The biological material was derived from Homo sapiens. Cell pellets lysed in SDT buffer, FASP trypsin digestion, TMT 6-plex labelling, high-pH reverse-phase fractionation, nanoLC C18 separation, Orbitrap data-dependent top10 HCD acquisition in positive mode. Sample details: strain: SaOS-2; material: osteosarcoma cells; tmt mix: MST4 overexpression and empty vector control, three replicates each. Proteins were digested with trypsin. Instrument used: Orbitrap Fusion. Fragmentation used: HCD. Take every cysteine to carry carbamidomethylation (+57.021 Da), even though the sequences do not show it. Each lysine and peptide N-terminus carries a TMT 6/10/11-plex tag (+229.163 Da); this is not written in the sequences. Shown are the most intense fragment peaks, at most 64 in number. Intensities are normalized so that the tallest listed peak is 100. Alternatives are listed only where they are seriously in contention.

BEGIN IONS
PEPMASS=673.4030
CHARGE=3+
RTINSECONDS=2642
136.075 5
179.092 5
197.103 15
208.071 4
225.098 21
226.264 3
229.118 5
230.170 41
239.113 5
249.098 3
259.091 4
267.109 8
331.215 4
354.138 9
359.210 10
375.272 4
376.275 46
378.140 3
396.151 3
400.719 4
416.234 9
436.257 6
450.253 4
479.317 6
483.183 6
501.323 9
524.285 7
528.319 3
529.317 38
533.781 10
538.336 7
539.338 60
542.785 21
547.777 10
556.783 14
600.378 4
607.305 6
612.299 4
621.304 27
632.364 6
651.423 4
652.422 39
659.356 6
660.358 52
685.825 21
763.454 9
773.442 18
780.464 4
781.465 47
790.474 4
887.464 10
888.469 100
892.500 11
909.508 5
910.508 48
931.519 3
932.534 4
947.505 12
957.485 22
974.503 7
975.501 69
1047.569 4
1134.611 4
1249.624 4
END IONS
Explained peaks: 376.275 is y1, 479.317 is b4^2, 600.378 is b6^2, 230.170 is cleaved tag
Putative IDs:
* KIWALEEENAK (50%)
* something unlisted (50%)
Observed mass: 2017.187 Da